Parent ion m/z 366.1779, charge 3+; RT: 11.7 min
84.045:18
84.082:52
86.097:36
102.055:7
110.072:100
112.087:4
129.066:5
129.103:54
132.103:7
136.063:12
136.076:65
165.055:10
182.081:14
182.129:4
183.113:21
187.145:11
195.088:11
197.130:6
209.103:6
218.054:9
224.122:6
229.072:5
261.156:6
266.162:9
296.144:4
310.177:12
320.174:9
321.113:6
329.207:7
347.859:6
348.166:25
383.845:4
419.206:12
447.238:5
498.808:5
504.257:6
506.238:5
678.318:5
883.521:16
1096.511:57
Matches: {"[Gln->pyro-Glu]-QVHASSGHKY": "almost certain, 99%"}
PTMs: cyclisation to pyroglutamate on the N-terminus; Calculated monoisotopic mass: 1095.5098 Da; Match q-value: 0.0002; Taxon: Homo sapiens; Measured neutral mass: 1095.512 Da; Stretches of unproven order: Q1-H3
Assigned peaks: imm(H) 110.072 | imm(Y) 136.076 | imm(K-NH3) 84.082 | b3 348.166 | a2 183.113 | a1 84.045 | y1 182.081 | b4 419.206 | y2 310.177 | GH internal 195.088 | a3 320.174 | HK internal 266.162 | y3++ 224.122 | HA internal 209.103 | y4 504.257 | b5 506.238 | y6 678.318 | y3 447.238 | y5++ 296.144

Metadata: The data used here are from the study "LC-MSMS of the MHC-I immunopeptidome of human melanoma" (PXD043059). Organism of origin: Homo sapiens. Recorded for this sample: extract: MHC class I immunoprecipitated peptides. Data were acquired on peptides that had not been treated with a protease. Instrument for these spectra: orbitrap.